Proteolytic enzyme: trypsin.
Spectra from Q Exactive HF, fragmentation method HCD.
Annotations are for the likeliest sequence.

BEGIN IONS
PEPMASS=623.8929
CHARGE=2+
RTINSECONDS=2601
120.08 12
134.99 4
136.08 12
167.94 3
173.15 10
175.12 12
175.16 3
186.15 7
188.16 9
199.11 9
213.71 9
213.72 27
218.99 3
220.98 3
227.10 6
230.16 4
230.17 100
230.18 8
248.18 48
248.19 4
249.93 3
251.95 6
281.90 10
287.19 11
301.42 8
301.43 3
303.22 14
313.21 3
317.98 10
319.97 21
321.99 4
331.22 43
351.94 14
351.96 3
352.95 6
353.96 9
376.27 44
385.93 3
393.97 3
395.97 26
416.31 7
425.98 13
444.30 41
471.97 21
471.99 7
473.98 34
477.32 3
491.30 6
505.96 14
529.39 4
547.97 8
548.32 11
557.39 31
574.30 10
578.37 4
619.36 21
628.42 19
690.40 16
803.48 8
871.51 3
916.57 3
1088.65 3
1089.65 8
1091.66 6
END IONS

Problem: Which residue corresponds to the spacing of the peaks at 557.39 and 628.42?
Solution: The spacing of 71.03 matches alanine (A), whose residue mass is 71.04.

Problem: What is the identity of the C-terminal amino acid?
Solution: Lysine [K].

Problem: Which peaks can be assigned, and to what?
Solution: 376.27 y1, 491.30 y2, 548.32 y3, 619.36 y4, 690.40 y5, 803.48 y6, 916.57 y7, 331.22 b1, 444.30 b2, 557.39 b3, 628.42 b4, 871.51 b7, 303.22 a1, 416.31 a2, 529.39 a3, 230.17 tag ion

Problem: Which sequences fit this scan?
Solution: [TMT6plex]-TLLAAGDK[TMT6plex] (firm, 99%)